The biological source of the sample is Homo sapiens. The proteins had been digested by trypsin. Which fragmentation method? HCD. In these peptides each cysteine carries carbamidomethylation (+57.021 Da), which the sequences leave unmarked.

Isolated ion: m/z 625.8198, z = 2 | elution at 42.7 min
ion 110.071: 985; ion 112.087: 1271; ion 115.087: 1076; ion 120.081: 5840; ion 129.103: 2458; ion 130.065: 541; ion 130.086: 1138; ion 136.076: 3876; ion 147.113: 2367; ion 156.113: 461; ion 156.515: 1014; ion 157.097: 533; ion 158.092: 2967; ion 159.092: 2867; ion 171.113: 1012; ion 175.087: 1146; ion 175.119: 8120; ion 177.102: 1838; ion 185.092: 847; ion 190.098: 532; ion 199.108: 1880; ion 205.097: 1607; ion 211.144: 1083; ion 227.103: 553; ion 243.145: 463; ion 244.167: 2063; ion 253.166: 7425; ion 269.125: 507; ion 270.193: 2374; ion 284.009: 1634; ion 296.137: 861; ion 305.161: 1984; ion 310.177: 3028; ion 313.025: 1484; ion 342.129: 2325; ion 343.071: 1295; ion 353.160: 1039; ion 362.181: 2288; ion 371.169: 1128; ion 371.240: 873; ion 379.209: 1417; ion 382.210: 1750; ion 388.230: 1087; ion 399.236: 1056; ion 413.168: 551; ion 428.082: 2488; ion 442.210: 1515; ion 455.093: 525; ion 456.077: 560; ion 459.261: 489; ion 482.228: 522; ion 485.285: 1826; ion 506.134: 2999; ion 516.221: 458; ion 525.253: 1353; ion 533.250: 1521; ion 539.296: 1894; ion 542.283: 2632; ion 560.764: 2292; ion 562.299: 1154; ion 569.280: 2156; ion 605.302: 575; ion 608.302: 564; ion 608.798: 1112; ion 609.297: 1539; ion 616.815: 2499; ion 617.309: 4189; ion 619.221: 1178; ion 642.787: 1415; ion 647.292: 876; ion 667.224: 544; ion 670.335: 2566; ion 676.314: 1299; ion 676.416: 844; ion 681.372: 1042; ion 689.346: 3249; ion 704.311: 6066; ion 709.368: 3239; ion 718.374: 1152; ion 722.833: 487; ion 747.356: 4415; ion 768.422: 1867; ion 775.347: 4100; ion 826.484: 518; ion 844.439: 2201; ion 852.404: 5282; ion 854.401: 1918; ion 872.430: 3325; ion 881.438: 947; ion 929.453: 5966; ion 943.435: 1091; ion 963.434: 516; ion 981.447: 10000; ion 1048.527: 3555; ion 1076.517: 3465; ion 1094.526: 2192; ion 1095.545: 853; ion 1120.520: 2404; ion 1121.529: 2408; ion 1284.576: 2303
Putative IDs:
1) IREYFYGFR 99%
Mods: none
Elemental formula: C61H83N15O14
Calculated mass: 1249.6244 Da
Matched intensity: 52%
Protein's organism: Homo sapiens
Precursor neutral mass: 1249.625 Da
Residues the ladder does not order: none
Peak annotations: 112.087 Imm-R-NH3 | 120.081 Imm-F | 136.076 Imm-Y | 158.092 y1-NH3+ | 175.119 y1+ | 177.102 internal GF-CO | 205.097 internal GF | 253.166 b2-NH3+ | 270.193 b2+ | 305.161 y2-NH3+ | 362.181 y3-NH3+ | 371.240 a3+ | 379.209 y3+ | 382.210 b3-NH3+ | 399.236 b3+ | 560.764 y8-NH3++ | 562.299 b4+ | 569.280 y8++ | 616.815 p-H2O++ | 617.309 p-NH3++ | 681.372 a5+ | 689.346 y5+ | 709.368 b5+ | 844.439 a6+ | 852.404 y6+ | 872.430 b6+ | 929.453 b7+ | 963.434 y7-H2O+ | 981.447 y7+ | 1048.527 a8+ | 1076.517 b8+ | 1120.520 y8-NH3+ | 1121.529 y8-NH3+ 13C